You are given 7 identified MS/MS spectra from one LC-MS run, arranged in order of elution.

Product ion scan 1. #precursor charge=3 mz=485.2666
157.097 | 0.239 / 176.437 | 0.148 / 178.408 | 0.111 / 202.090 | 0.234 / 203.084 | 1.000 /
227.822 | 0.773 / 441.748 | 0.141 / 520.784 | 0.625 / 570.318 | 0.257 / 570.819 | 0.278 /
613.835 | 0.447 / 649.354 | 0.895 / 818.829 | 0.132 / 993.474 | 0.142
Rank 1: GVASVSAPVRGPSNR (0.90)
Precursor mass error: -1.2 ppm | Intensity explained: 53% | Bond coverage: 5 of 14 | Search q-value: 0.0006
Identified fragments:
ion	m/z
y8^2	441.75
y10^2	520.78
y11^2	570.32
y12^2	613.84
y13^2	649.35
b2	157.10
y11^2 13C	570.82

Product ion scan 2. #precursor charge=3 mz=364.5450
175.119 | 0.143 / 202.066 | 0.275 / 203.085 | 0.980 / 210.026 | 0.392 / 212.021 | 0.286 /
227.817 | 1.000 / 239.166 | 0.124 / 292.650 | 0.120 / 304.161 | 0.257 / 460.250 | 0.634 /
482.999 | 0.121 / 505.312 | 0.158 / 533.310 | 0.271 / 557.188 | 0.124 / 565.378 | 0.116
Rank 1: KISFGVGVER (0.90)
Precursor mass error: -0.3 ppm | Intensity explained: 29% | Bond coverage: 4 of 9 | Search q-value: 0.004
Identified fragments:
ion	m/z
y1	175.12
y2	304.16
y4	460.25
b5	533.31
a5	505.31

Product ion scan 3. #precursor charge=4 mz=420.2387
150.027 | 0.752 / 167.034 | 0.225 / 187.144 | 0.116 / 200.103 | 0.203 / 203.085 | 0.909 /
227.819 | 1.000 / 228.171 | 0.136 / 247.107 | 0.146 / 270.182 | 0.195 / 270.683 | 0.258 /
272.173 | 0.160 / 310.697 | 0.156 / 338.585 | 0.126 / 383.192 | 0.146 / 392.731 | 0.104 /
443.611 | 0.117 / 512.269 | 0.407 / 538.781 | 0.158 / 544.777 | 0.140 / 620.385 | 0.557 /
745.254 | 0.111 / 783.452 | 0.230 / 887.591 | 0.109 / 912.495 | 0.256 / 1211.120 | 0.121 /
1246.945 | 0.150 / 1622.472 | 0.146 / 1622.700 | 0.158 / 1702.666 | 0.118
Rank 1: VKEPIAQEYGFLRK (0.90)
Precursor mass error: +0.4 ppm | Intensity explained: 24% | Bond coverage: 4 of 13 | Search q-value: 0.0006
Identified fragments:
ion	m/z
y5	620.39
y5^2	310.70
y6	783.45
y7	912.50
b2	228.17
y8-NH3^2	512.27

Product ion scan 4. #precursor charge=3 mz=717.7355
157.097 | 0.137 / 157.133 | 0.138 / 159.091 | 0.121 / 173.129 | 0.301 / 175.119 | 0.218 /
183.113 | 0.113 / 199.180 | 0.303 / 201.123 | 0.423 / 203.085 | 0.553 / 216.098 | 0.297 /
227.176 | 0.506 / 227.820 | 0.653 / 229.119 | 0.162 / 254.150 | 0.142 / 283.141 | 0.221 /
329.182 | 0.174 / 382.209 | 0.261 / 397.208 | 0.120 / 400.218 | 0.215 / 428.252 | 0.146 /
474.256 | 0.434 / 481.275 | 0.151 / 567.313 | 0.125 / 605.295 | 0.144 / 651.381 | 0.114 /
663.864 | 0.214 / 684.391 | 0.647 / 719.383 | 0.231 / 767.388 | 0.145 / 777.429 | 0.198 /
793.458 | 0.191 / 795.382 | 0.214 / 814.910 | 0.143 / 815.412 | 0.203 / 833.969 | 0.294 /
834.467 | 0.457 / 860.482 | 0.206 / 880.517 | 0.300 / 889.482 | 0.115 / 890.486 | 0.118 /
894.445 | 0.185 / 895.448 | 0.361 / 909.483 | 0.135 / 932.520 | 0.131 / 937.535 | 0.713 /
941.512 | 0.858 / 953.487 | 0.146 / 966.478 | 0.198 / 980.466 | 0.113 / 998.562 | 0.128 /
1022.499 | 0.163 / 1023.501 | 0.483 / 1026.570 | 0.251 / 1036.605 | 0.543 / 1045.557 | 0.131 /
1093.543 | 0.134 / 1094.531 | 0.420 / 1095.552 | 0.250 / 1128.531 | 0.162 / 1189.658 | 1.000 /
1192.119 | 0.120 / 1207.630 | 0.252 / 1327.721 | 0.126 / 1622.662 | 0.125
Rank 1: VGISQLVQHPALDAATAGFKK (0.90)
Precursor mass error: -0.1 ppm | Intensity explained: 28% | Bond coverage: 9 of 20 | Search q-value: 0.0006
Identified fragments:
ion	m/z
y6	651.38
y8	793.46
y12	1189.66
y13^2	663.86
y15^2	777.43
y16^2	833.97
y18^2	941.51
y20^2	1026.57
b2	157.10
y9-H2O	890.49
y14-NH3^2	719.38
y17-NH3^2	889.48
y18-H2O^2	932.52
internal-ISQ	329.18
internal-PALD	397.21
internal-SQLV	428.25
y16^2 13C	834.47

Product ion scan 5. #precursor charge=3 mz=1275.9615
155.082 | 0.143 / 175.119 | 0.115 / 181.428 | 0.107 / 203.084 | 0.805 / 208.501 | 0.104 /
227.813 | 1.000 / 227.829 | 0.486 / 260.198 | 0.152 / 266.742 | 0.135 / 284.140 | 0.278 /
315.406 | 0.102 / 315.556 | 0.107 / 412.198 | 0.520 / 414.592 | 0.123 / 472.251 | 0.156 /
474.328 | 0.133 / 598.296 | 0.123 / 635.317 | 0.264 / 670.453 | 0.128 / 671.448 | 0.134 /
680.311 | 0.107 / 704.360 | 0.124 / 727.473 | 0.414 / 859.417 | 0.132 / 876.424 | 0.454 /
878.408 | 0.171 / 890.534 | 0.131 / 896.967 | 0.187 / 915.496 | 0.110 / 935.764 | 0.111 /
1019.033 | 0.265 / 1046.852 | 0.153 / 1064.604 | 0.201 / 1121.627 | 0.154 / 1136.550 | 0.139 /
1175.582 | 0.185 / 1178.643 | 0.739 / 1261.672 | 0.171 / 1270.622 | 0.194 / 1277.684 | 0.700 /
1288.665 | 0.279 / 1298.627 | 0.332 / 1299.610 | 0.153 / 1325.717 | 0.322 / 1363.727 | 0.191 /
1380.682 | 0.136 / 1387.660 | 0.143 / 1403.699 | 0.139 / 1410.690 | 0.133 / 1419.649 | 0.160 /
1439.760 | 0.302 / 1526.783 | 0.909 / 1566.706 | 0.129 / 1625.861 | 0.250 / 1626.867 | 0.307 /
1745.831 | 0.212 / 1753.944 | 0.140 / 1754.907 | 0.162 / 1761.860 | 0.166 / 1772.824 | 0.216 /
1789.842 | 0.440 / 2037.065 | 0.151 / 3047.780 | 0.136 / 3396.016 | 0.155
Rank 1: LSDRYPGSPTTLNNDGTPWQVSNFGGSSYGPVTLLK (0.99)
Precursor mass error: -0.5 ppm | Intensity explained: 50% | Bond coverage: 19 of 35 | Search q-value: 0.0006
Identified fragments:
ion	m/z
y2	260.20
y4	474.33
y6	670.45
y7	727.47
y8	890.53
y10	1064.60
y11	1121.63
y12	1178.64
y13	1325.72
y14	1439.76
y15	1526.78
y16	1625.86
y17	1753.94
y19	2037.07
y19^2	1019.03
b4	472.25
b5	635.32
b8	876.42
b11	1175.58
b12	1288.67
b17	1789.84
b17-NH3	1772.82
a17	1761.86
internal-PG	155.08
internal-PW	284.14
internal-PWQ	412.20
y16 13C	1626.87

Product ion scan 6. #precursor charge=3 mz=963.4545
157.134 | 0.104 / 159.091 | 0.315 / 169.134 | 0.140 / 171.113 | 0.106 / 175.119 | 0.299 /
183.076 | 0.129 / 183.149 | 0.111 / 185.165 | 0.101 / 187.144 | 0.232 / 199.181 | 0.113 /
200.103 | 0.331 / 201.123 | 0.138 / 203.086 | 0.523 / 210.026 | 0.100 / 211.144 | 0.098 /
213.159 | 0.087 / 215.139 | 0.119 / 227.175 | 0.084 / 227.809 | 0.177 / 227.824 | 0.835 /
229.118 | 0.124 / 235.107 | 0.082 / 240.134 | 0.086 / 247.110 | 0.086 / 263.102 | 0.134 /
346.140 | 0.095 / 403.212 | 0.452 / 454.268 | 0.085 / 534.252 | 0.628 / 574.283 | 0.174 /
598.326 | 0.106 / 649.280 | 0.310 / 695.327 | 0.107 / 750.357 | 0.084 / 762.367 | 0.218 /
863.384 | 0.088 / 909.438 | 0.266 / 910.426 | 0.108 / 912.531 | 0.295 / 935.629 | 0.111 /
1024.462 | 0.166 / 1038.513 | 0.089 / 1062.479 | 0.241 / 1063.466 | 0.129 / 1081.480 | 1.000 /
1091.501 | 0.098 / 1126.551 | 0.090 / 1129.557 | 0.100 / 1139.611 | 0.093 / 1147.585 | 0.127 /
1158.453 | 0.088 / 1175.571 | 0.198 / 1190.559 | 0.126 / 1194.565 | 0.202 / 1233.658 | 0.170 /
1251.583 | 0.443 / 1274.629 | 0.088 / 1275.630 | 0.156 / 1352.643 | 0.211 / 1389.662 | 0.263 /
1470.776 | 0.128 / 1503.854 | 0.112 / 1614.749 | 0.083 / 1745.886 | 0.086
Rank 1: AQVEEKFDDIVDFTGLGDFIDMPMR (0.99)
Precursor mass error: +0.3 ppm | Intensity explained: 54% | Bond coverage: 16 of 24 | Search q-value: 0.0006
Identified fragments:
ion	m/z
y1	175.12
y3	403.21
y4	534.25
y5	649.28
y6	762.37
y7	909.44
y8	1024.46
y9	1081.48
y10	1194.57
y11	1251.58
y12	1352.64
y13^2	750.36
y14	1614.75
b2	200.10
b9	1062.48
b10	1175.57
b11	1274.63
b12	1389.66
b12^2	695.33
y9-H2O	1063.47
b2-NH3	183.08
internal-GL	171.11
internal-IV-CO	185.17
internal-VE-CO	201.12
internal-IV	213.16
internal-VE	229.12
internal-FD-CO	235.11
internal-FD	263.10

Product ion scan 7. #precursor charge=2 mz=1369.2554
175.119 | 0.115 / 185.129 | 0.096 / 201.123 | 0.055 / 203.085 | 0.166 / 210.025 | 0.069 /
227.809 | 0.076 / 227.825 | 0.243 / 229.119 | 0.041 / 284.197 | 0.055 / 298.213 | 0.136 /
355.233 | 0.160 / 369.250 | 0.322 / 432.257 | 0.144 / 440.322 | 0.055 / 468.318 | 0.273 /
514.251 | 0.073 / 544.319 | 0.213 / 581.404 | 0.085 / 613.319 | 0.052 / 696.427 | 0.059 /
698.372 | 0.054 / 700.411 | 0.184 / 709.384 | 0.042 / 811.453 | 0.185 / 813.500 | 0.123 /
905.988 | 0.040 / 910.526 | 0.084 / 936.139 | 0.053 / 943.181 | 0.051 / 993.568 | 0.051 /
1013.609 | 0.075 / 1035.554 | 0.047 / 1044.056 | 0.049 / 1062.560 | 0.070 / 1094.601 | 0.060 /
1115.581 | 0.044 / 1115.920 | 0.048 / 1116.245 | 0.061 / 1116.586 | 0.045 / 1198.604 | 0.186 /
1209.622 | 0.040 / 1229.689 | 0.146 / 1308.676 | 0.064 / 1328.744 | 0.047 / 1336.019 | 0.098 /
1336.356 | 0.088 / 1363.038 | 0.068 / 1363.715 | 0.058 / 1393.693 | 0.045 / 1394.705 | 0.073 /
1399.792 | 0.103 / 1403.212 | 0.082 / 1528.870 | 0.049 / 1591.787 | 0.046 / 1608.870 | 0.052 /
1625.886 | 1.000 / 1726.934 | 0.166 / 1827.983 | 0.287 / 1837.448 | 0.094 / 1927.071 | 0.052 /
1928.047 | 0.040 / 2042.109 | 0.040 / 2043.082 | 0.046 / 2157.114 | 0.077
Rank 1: AIIAVLDDVTTPEGLSETVLGVGQALR (0.99)
Precursor mass error: +1.9 ppm | Intensity explained: 60% | Bond coverage: 17 of 26 | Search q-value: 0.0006
Identified fragments:
ion	m/z
y1	175.12
y5	544.32
y7	700.41
y8	813.50
y10	1013.61
y12	1229.69
y14	1399.79
y16	1625.89
y17	1726.93
y18	1827.98
y21	2157.11
b2	185.13
b3	298.21
b4	369.25
b5	468.32
b6	581.40
b7	696.43
b8	811.45
b9	910.53
y16-NH3	1608.87
y18-NH3^2	905.99
b10-H2O	993.57
b11-H2O	1094.60
a5	440.32
internal-VT	201.12
internal-LD	229.12
internal-IAV	284.20

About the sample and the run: Recorded for this sample: material: bacterial colonies isolated from retail chicken meat; medium: selective agar, microaerobic, 37 °C; extract: whole-cell lysate, in-gel trypsin digest. For digestion, trypsin was used. Instrument: Orbitrap Exploris 240.